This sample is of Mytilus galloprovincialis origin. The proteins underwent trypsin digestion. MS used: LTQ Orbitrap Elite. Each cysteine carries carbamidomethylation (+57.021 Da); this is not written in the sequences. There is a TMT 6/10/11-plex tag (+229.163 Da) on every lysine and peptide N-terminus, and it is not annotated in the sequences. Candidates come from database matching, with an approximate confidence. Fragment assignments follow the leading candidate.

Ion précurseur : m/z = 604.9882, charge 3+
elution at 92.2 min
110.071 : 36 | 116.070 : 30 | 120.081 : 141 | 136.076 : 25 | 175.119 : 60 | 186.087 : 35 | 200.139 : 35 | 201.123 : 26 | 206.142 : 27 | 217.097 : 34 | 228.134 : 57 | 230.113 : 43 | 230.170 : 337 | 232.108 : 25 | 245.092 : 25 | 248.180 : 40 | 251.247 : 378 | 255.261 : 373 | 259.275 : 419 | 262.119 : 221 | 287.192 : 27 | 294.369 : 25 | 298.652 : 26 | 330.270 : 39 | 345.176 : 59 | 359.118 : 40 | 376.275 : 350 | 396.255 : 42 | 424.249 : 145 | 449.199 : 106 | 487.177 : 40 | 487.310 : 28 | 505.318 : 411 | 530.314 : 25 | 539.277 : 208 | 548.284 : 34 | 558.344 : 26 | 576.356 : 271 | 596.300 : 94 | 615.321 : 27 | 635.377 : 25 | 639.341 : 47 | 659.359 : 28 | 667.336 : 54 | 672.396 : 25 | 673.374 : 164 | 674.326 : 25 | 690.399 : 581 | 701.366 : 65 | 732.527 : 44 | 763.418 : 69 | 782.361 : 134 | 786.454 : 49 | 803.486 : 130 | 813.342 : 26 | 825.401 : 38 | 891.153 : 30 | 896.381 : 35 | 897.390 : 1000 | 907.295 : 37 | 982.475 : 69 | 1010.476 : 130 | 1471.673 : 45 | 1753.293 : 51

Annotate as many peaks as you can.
[(110.071, "Imm-H"), (186.087, "int NA"), (200.139, "int LN-CO"), (228.134, "int LN"), (230.170, "cleaved tag"), (287.192, "b(1)+"), (298.652, "b(4)++"), (359.118, "int DGAD"), (376.275, "y(1)+"), (396.255, "a(2)+"), (424.249, "b(2)+"), (449.199, "b(7)++"), (487.310, "y(2)-H2O+"), (505.318, "y(2)+"), (539.277, "b(3)+"), (558.344, "y(3)-H2O+"), (576.356, "y(3)+"), (596.300, "b(4)+"), (639.341, "a(5)+"), (667.336, "b(5)+"), (673.374, "y(4)-NH3+"), (690.399, "y(4)+"), (782.361, "b(6)+"), (786.454, "y(5)-NH3+"), (803.486, "y(5)+"), (897.390, "b(7)+"), (982.475, "a(8)+"), (1010.476, "b(8)+")]

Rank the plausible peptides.
#1 GHDGADDLLNAEK - confident